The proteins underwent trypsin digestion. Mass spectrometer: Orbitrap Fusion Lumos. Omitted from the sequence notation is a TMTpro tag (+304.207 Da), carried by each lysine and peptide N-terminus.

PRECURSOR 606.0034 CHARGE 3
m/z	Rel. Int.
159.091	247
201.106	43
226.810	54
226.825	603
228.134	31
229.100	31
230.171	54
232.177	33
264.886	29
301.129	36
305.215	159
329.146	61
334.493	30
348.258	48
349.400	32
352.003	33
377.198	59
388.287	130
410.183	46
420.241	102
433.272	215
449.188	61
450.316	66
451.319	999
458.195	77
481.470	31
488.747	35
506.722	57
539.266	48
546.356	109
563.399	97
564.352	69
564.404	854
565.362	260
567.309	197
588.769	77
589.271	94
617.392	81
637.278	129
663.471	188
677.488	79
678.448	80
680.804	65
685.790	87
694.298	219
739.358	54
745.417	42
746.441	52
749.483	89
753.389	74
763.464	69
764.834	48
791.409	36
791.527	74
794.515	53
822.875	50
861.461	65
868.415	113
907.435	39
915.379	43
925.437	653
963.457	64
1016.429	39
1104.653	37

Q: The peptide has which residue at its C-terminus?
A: Residue: lysine (K).

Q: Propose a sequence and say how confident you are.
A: DFWDGPMVIK
Reliability: 99%
Not ruled out: none in contention

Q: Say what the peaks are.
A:
mz,ion
451.32,y1
564.40,y2
663.47,y3
794.52,y4
420.24,b1
567.31,b2
753.39,b3
868.42,b4
925.44,b5
907.44,b5-18
201.11,int. PM-28
229.10,int. PM
159.09,W immonium
305.22,cleaved tag